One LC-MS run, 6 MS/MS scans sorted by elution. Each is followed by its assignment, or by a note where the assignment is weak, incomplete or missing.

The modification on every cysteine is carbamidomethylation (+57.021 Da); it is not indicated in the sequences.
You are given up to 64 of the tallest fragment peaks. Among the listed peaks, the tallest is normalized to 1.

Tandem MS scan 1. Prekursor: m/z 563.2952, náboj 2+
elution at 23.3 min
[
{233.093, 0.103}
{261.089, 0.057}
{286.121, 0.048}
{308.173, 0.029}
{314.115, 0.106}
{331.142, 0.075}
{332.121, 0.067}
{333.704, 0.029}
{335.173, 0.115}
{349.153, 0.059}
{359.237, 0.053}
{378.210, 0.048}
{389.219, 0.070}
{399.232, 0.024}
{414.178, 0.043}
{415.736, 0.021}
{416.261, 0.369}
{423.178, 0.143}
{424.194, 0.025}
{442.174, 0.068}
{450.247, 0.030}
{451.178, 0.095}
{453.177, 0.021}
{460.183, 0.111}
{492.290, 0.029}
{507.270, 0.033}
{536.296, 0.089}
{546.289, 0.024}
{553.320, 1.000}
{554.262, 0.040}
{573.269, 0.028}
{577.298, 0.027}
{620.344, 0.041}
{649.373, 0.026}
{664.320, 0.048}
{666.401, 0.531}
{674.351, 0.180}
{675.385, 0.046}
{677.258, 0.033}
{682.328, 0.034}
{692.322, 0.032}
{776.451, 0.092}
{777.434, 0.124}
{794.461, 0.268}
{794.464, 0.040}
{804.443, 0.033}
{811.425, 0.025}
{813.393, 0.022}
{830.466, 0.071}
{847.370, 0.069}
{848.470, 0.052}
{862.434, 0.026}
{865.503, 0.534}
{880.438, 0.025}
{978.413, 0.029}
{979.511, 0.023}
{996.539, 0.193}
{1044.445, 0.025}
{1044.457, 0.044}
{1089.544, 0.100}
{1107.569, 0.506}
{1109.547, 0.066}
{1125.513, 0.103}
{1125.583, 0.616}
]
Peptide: EMAQIHGLAR
Match probability: 99%
Modified residues: none | Elemental formula: C47H80N16O14S | Precursor error: -0.2 ppm | Organism: Caulobacter vibrioides
Matched peaks: a2 = 233.093, b2 = 261.089, IHG internal = 308.173, b3-H2O = 314.115, MAQ internal = 331.142, b3 = 332.121, y6²⁺ = 333.704, y3 = 359.237, y7-NH3²⁺ = 389.219, y4-NH3 = 399.232, y4 = 416.261, b4-H2O = 442.174, AQIH internal = 450.247, b4 = 460.183, y5-NH3 = 536.296, y5 = 553.320, b5 = 573.269, y6-NH3 = 649.373, y6 = 666.401, b6-H2O = 692.322, y7-NH3 = 777.434, y7 = 794.464, y8-NH3 = 848.470, b8-H2O = 862.434, y8 = 865.503, b8 = 880.438, y9-NH3 = 979.511, y9 = 996.539, precursor = 1125.583

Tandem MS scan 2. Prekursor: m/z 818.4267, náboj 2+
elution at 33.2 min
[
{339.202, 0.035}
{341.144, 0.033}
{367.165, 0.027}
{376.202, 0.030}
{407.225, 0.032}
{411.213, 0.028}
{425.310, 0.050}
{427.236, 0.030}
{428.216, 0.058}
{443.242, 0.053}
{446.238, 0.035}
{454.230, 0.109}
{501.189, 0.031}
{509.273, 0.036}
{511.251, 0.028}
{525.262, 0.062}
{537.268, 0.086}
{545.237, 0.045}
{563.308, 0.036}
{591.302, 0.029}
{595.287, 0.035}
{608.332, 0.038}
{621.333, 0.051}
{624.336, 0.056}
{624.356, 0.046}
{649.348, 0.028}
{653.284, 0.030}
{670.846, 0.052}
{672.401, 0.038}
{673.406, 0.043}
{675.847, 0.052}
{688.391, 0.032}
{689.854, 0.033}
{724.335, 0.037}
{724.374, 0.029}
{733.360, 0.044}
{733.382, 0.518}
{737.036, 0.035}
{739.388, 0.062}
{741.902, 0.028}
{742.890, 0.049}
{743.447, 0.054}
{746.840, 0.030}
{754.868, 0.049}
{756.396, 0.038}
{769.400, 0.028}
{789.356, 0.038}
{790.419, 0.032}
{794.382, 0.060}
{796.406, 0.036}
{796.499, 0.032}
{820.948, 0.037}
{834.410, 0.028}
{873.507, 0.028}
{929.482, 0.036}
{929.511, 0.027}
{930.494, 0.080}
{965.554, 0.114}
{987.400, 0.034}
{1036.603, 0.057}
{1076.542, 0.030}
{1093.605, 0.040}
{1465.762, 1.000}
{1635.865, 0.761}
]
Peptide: VAGAEDGALLDVAAAHR
Match probability: 50%
Other candidates: something else [50%]
Matched peaks: b5 = 428.216, y6 = 624.356, b8-H2O = 653.284, y15-H2O²⁺ = 724.374, y15²⁺ = 733.382, y7 = 739.388, y9 = 965.554, y10 = 1036.603, y11 = 1093.605, y15 = 1465.762

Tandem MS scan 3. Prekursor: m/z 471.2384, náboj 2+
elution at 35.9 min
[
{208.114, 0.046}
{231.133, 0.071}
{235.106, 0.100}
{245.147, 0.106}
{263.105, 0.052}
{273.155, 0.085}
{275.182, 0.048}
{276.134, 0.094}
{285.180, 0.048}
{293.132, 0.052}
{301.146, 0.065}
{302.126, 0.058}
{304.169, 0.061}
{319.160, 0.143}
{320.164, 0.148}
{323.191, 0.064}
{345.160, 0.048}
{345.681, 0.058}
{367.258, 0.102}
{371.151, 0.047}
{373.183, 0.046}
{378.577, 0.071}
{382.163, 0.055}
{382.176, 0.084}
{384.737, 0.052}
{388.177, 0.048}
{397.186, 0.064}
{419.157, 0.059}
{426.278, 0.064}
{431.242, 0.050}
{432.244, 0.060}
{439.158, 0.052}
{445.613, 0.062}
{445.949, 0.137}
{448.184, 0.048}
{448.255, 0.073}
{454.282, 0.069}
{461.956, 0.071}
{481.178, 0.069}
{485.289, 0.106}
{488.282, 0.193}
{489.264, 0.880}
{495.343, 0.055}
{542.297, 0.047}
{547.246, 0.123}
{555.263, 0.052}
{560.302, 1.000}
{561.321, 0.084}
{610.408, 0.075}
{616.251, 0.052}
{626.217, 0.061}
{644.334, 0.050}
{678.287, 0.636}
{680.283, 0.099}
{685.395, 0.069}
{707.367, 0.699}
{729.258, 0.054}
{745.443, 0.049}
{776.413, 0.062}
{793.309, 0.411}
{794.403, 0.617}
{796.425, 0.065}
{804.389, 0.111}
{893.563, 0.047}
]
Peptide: FSFAGLDGK
Match probability: 99%
Modified residues: none | Elemental formula: C44H64N10O13 | Precursor error: -3.4 ppm | Organism: Caulobacter vibrioides
Matched peaks: y4-NH3²⁺ = 208.114, b2 = 235.106, FAG internal = 276.134, y3-H2O = 301.146, y3 = 319.160, b3 = 382.176, y4 = 432.244, y5 = 489.264, y6-H2O = 542.297, y6 = 560.302, y7 = 707.367, y8 = 794.403

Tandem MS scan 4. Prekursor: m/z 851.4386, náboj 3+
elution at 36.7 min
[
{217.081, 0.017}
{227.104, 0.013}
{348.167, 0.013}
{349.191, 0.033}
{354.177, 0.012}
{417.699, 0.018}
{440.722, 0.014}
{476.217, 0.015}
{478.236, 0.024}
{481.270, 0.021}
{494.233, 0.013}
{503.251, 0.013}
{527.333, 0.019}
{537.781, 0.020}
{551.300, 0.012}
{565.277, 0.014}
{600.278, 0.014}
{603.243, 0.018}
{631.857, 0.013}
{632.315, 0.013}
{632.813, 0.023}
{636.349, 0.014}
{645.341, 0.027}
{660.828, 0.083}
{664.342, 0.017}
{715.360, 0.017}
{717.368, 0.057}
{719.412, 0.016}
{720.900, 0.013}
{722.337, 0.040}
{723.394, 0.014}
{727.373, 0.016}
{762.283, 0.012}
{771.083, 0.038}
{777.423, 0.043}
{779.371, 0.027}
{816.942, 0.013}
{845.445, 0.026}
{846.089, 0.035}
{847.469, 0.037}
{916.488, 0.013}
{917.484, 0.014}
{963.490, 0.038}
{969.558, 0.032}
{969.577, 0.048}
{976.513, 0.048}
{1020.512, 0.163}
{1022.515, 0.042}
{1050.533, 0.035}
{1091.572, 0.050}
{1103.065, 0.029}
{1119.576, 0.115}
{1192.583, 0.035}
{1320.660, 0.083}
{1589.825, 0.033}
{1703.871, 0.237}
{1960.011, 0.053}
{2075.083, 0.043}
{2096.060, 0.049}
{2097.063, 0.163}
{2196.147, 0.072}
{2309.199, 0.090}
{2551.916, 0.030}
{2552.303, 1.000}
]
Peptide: N(deam)QIVHEGAIGVLGATDEQKLEMAK
Match probability: 70%
Other candidates: NQ(deam)IVHEGAIGVLGATDEQKLEMAK [25%]
Too few site-determining ions to place the modification firmly.
Organism: Caulobacter vibrioides
Matched peaks, assuming the first: y3 = 349.191, y4 = 478.236, y11²⁺ = 632.315, b13-H2O²⁺ = 636.349, b13²⁺ = 645.341, y12²⁺ = 660.828, y13²⁺ = 717.368, y6 = 719.412, b6 = 722.337, b7 = 779.371, precursor-H2O³⁺ = 845.445, y7 = 847.469, b9 = 963.490, y8 = 976.513, b10 = 1020.512, b11 = 1119.576, y10 = 1192.583, y12 = 1320.660, y15 = 1589.825, y19 = 1960.011, b20 = 2075.083, y20 = 2097.063, y21 = 2196.147, y22 = 2309.199, precursor = 2552.303

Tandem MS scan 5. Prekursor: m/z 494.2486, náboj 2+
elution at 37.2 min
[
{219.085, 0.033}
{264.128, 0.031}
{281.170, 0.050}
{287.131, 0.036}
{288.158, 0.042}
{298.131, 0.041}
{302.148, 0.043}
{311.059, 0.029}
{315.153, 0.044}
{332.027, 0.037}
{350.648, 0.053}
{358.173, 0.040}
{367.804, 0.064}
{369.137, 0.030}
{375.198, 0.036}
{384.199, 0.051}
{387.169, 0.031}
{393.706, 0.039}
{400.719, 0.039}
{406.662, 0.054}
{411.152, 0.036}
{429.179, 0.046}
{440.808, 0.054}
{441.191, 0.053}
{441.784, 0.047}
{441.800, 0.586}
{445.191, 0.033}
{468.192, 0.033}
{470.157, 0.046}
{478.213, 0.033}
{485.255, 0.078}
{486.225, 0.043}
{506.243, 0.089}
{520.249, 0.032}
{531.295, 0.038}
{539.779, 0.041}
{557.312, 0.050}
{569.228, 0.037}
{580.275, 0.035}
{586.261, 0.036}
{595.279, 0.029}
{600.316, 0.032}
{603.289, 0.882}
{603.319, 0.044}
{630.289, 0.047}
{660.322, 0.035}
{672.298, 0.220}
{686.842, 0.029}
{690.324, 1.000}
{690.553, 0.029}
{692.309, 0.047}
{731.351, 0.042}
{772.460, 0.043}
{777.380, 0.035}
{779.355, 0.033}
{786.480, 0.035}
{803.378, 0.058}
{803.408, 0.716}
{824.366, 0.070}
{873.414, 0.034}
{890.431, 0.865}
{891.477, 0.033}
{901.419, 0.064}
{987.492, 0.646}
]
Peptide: PSISPMAER
Match probability: 99%
Modified residues: none | Elemental formula: C41H70N12O14S | Precursor error: -2.9 ppm | Organism: Caulobacter vibrioides
Matched peaks: y2-NH3 = 287.131, y5²⁺ = 302.148, y3-NH3 = 358.173, y3 = 375.198, SPMA internal = 387.169, PMAE internal = 429.179, y4 = 506.243, y5-NH3 = 586.261, b6-H2O = 595.279, y5 = 603.289, y6 = 690.324, y7 = 803.408, y8-NH3 = 873.414, y8 = 890.431, precursor = 987.492

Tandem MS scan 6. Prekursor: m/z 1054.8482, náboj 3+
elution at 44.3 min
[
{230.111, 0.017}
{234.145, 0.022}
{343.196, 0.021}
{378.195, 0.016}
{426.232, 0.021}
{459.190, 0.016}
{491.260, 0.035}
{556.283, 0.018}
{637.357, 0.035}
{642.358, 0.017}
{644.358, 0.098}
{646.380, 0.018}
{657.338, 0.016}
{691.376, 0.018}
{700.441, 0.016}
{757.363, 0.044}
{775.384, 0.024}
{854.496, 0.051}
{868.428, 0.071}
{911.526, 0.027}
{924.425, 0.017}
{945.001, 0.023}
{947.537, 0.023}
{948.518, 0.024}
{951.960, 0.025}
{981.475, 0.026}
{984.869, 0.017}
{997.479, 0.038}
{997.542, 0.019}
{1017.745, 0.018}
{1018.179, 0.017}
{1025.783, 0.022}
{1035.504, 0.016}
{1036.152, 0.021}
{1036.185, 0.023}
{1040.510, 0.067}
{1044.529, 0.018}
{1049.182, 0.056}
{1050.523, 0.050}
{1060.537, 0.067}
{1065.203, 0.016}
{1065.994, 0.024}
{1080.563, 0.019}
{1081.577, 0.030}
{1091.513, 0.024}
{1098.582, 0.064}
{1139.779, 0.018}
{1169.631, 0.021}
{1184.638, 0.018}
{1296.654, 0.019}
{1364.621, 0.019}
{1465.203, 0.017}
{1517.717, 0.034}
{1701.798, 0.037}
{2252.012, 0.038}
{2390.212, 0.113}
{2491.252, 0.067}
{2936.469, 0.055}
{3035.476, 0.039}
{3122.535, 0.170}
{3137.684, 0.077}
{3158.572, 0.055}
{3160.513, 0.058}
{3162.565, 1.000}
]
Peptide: HLDALGFNLVGYGCTTCIGNSGPLPEAISK picked at isotope +1
Match probability: 45%
Other candidates: HLDALGFNLVGYGCTTCIGN(deam)SGPLPEAISK [30%]; something else [25%]
Deamidation and a 13C precursor both add about 1 Da.
Matched peaks, assuming the first: y2 = 234.145, b9²⁺ = 491.260, y6 = 644.358, y8 = 854.496, b8 = 868.428, y9 = 911.526, b10 = 1080.563, y12 = 1169.631, b14 = 1517.717, b16-H2O = 1701.798

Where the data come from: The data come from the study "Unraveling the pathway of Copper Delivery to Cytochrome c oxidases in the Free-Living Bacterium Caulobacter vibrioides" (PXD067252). The sample derives from Caulobacter vibrioides NA1000. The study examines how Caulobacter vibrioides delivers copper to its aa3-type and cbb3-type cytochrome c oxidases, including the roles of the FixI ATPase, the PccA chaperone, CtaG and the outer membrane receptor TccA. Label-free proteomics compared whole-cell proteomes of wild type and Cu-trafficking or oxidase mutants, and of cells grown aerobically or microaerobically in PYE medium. Cleaved with trypsin. Mass spectrometer: timsTOF Pro.